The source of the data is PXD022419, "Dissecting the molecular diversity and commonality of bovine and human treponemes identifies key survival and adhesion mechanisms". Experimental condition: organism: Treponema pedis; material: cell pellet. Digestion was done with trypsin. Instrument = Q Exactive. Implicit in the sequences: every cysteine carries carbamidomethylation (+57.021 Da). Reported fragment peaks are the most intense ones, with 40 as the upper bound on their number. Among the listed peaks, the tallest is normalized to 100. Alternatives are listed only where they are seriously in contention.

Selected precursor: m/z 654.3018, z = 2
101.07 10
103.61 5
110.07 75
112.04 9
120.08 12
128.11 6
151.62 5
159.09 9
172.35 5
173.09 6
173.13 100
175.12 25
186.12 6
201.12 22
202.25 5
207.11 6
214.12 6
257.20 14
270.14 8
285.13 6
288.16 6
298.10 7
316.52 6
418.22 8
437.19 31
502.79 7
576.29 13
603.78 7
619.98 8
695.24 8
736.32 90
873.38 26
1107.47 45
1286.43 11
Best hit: TVSFHCGTGWR (prob. 99%)
Calculated monoisotopic mass: 1306.5877 Da; Backbone bonds with an ion: 8 of 10; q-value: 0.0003
Identified fragments:
mz,ion
110.07,imm. H
120.08,imm. F
159.09,imm. W
173.13,a2
175.12,y1
201.12,b2
270.14,b3-18
285.13,int. FH
288.16,b3
298.10,int. HC
418.22,y3
437.19,y7^2
576.29,y5
603.78,y10^2
736.32,y6
873.38,y7
1107.47,y9